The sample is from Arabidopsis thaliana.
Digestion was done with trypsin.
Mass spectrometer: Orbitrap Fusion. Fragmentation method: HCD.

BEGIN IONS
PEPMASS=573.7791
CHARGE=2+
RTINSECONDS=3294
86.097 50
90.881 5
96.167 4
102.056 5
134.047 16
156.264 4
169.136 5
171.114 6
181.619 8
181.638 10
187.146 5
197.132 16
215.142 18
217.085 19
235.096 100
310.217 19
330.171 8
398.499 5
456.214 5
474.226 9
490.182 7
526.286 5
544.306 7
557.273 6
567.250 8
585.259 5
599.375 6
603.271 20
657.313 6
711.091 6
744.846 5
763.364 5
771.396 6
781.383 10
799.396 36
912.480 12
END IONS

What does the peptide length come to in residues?
The peptide is 11 residues long.

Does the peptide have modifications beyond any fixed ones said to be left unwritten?
No reportable modification.

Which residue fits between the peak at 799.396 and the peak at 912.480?
A difference of 113.084 is observed; it matches leucine or isoleucine (L/I), residue mass 113.084.

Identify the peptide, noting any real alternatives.
IGSTDEPVITD (99%)

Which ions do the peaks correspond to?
[(235.10, "y2"), (86.10, "immonium L/I"), (799.40, "b8"), (603.27, "b6"), (310.22, "internal PVI"), (217.09, "y2-H2O"), (215.14, "internal IT"), (134.05, "y1"), (197.13, "internal PV"), (912.48, "b9"), (781.38, "b8-H2O"), (474.23, "b5"), (330.17, "y3-H2O"), (544.31, "y5"), (171.11, "b2"), (771.40, "a8"), (187.15, "internal IT-CO"), (169.14, "internal PV-CO"), (585.26, "b6-H2O"), (102.06, "immonium E"), (456.21, "b5-H2O")]